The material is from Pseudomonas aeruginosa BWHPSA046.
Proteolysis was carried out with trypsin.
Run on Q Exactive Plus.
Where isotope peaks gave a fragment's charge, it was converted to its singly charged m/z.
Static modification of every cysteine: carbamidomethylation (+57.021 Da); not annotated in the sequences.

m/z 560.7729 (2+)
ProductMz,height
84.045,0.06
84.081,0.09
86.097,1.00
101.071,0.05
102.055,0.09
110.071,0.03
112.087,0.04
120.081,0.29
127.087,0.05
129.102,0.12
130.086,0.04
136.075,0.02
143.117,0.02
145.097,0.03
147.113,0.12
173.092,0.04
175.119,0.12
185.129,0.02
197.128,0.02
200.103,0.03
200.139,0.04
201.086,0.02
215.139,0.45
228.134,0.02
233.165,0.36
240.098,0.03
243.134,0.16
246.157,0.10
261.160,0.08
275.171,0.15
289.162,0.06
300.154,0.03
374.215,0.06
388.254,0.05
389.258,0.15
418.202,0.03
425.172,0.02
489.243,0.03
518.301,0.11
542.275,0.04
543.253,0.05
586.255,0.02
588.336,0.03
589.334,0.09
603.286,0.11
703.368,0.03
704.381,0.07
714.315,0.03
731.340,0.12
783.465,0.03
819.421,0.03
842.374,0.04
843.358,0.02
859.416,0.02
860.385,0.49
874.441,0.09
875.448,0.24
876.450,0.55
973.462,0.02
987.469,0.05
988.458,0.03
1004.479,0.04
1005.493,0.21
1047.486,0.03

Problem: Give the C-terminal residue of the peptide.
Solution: Arginine, symbol R.

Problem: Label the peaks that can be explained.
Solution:
175.119  y1
289.162  y2
418.202  y3
489.243  y4
603.286  y5
731.340  y6
860.385  y7
973.462  y8
261.160  b2
586.255  y5-NH3
714.315  y6-NH3
842.374  y7-H2O
843.358  y7-NH3
233.165  a2
173.092  int(AE-CO)
201.086  int(AE)
215.139  int(IE-CO)
243.134  int(IE)
84.045  Imm-E-H2O
86.097  Imm-L/I
101.071  Imm-Q
102.055  Imm-E
112.087  Imm-R-NH3
120.081  Imm-F

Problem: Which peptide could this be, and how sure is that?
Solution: FIEQNAENR 0.99

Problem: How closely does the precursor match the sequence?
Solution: Expected m/z 560.7727; deviation +0.3 ppm.

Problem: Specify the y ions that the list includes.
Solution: y1, y2, y3, y4, y5, y6, y7 and y8.

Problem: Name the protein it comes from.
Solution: Glycerate kinase (ALP65_02591, A0A3M5DP52), residues 294 to 302; it is shared, with other genes numbering 6.